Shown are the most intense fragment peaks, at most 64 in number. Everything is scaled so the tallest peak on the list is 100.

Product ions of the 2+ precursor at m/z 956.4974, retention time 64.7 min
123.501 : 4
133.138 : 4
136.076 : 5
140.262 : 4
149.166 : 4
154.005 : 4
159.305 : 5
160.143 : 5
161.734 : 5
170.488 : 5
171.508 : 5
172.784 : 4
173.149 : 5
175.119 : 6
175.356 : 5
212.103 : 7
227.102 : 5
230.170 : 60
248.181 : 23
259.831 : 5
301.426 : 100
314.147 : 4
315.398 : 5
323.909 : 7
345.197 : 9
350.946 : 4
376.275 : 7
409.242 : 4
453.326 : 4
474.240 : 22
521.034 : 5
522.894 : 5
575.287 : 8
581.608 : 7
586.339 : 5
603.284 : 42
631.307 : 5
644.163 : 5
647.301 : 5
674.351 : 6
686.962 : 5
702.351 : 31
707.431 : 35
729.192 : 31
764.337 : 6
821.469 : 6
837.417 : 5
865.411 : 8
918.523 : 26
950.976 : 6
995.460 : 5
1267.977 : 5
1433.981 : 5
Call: (+229.16)-DEEVYEPNPFSK(+229.16) [0.90]
PTMs: a TMT 6/10/11-plex tag on the N-terminus and a TMT 6/10/11-plex tag on K12; Chemical formula: C81[13C]8H132N16[15N]2O28; Calculated mass: 1910.9668 Da; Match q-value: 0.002; Source protein: Muscular LMNA-interacting protein (Mlip, Q5FW52); Position in protein: 857-868; Protein's organism: Mus musculus; Precursor neutral mass: 1910.980 Da
Explained peaks:
230.17  tag ion
603.28  b3
707.43  y4
702.35  b4
918.52  y6
474.24  b2
345.20  b1
575.29  a3
865.41  b5
376.28  y1
821.47  y5
674.35  a4
837.42  a5
136.08  imm. Y

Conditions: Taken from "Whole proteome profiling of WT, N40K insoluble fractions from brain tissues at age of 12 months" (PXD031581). Organism: Mus musculus. Experimental condition: run type: fraction series; material: hippocampus; time: 12 months of age; extract: RIPA-insoluble fraction (8 M urea, 2% SDS); tmt mix: wild type and N40K transgenic; fraction: 29. Digested with trypsin. Peptides were fragmented with HCD and the spectra were recorded on Q Exactive HF.